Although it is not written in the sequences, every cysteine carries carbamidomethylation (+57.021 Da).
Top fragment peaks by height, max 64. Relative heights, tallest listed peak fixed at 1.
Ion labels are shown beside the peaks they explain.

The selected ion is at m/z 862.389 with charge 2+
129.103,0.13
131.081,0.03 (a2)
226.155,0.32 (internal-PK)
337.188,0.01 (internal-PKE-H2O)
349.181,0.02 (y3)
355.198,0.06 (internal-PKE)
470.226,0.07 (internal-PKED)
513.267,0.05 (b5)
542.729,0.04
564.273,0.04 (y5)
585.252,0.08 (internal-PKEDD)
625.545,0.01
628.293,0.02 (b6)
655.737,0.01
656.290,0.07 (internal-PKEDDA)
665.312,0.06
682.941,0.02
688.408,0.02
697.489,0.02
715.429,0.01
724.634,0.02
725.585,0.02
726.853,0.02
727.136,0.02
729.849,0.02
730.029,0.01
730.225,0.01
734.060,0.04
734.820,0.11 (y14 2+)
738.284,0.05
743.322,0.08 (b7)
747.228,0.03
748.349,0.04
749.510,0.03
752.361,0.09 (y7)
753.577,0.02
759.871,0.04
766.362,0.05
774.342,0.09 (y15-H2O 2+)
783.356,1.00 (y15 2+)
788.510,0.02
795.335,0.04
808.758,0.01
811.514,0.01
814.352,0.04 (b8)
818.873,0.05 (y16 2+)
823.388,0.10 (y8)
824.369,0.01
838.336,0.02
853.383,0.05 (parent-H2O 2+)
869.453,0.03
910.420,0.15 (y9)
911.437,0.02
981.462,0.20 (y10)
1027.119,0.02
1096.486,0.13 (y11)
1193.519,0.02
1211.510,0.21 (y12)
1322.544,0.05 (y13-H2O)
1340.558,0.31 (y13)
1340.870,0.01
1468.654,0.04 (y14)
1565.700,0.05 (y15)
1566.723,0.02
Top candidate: SAPKEDDASASTSQSSR (almost certain, 99%)
Matched intensity: 79%; Cleavages seen: 12 of 16; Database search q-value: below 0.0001; Source protein: Eukaryotic translation initiation factor 4B (Eif4b, Q8BGD9); Protein's organism: Mus musculus

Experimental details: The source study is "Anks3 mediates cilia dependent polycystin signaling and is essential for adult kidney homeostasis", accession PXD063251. Taxon: Mus musculus. Proteins were cut into peptides with trypsin. The measurements were made on Q Exactive Plus.